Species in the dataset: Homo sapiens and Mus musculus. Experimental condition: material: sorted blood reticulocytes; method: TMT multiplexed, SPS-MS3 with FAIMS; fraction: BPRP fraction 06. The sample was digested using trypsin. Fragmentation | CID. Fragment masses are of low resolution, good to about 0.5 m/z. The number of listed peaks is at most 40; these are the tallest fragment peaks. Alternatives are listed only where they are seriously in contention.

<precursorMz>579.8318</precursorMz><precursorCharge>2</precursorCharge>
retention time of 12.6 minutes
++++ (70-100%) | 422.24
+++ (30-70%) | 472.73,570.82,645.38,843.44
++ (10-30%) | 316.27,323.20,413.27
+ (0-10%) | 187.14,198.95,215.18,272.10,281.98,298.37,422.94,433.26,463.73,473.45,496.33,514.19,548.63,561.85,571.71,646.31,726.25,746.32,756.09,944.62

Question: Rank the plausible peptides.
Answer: TLTPTPDGK[TMT6plex], probability 99%

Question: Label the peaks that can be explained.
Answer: a2 at 187.14; b2 at 215.18; b3 at 316.27; y4(2+) at 323.20; b4 at 413.27; y6(2+) at 422.24; y2 at 433.26; y7-H2O(2+) at 463.73; y7(2+) at 472.73; b5-H2O at 496.33; b5 at 514.19; precursor-H2O(2+) at 570.82; y4 at 645.38; y4 isotope at 646.31; y5 at 746.32; y6 at 843.44; y7 at 944.62

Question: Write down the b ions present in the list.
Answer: b2, b3, b4 and b5.

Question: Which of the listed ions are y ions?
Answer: y2, y4, y5, y6 and y7.

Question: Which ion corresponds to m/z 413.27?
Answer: The signal at m/z 413.27 is annotated b4: the first 4 residues (TLTP), charge 1+.